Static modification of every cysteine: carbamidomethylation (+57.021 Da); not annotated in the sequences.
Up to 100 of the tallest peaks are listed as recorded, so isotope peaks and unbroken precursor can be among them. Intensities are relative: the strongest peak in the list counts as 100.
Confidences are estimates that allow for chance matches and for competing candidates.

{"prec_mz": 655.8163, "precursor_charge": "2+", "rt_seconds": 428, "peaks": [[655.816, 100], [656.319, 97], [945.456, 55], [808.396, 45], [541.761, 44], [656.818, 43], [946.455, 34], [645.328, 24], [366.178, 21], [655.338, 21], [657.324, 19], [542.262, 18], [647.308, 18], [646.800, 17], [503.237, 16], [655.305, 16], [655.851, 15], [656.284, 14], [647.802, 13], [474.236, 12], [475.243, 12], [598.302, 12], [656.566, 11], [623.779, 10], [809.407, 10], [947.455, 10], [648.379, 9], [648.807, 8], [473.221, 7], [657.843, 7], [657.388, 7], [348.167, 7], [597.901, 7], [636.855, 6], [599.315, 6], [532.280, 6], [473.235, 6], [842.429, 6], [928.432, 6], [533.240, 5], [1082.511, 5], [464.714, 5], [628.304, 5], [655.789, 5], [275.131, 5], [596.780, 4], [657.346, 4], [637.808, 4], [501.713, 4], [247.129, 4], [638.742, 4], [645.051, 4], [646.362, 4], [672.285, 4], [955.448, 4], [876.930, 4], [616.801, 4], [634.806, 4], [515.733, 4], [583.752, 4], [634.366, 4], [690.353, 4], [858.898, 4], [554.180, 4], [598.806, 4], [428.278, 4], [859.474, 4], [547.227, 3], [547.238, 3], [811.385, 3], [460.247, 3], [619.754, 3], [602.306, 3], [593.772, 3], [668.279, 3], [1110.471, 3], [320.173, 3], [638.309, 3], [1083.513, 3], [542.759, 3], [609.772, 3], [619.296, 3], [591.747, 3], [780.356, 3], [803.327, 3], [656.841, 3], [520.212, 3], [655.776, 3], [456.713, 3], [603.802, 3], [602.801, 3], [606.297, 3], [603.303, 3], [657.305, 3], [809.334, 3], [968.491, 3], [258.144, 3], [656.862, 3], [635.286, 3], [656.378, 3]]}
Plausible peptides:
#1 DIHHYNEQVR | 0.99
Formula: C56H83N19O18
Calculated mass: 1309.6163 Da
Precursor mass error: +1.3 ppm
Explained intensity: 59%
Bond coverage: 5 of 9
Measured neutral mass: 1309.618 Da
Order not fixed by the main ion series: N6-R10
Explained peaks: 655.816 is precursor²⁺ | 656.319 is precursor²⁺+i | 945.456 is y7 | 808.396 is y6 | 541.761 is y8²⁺ | 656.818 is precursor²⁺+2i | 946.455 is y7+i | 645.328 is y5 | 366.178 is b3 | 542.262 is y8²⁺+i | 647.308 is precursor-NH3²⁺ | 503.237 is b4 | 475.243 is a4 | 598.302 is y9²⁺ | 947.455 is y7+2i | 348.167 is b3-H2O | 473.235 is y7²⁺ | 928.432 is y7-NH3 | 1082.511 is y8 | 464.714 is y7-NH3²⁺ | 628.304 is y5-NH3 | 598.806 is y9²⁺+i | 1083.513 is y8+i | 542.759 is y8²⁺+2i

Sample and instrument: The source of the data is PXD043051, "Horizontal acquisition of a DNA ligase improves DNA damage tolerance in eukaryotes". Sampled organism(s): Adineta vaga. Experimental condition: material: whole animal soluble protein extract. The digesting enzyme was trypsin. Acquisition was done on timsTOF Pro.